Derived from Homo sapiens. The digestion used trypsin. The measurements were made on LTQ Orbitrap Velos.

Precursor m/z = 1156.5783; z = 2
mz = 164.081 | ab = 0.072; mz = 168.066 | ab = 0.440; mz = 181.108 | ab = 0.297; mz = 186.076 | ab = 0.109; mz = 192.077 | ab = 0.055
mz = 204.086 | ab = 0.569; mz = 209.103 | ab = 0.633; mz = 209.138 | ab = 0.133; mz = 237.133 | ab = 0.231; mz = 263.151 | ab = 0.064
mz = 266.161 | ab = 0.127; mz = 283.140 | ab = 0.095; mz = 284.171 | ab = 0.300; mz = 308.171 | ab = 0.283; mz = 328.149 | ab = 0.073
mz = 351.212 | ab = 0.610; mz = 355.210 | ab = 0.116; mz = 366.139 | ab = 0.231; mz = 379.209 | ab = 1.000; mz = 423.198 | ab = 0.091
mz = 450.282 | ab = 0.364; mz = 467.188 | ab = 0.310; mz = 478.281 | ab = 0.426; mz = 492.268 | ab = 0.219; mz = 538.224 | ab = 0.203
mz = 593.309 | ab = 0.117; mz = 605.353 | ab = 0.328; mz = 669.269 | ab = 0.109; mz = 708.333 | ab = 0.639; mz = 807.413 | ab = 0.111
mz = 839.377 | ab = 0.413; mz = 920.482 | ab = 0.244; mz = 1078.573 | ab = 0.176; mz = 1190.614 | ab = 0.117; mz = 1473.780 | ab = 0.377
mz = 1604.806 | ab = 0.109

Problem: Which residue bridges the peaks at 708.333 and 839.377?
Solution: The distance between the peaks is 131.044, which fits the residue mass of methionine (M), 131.040.

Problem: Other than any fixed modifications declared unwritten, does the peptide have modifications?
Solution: Nope.

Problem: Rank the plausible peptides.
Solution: AVAHVDDMPNALSALSDLHAHK (99%)

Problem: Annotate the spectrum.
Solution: 181.108 (internal AH-CO), 209.103 (internal AH), 209.138 (internal HV-CO), 237.133 (internal HV), 266.161 (y2-H2O), 283.140 (internal PNA), 284.171 (y2), 308.171 (internal VAH), 351.212 (a4), 355.210 (y3), 379.209 (b4), 423.198 (internal AHVD), 450.282 (a5), 467.188 (internal HVDD), 478.281 (b5), 492.268 (y4), 593.309 (b6), 605.353 (y5), 708.333 (b7), 807.413 (y7), 839.377 (b8), 920.482 (y8), 1078.573 (y10), 1473.780 (y14), 1604.806 (y15)

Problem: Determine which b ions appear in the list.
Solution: b4, b5, b6, b7 and b8.

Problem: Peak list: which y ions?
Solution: y2, y3, y4, y5, y7, y8, y10, y14 and y15.

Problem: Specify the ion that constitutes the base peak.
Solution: The ion at m/z 379.209 is b4, corresponding to the first 4 residues (AVAH), charge 1+.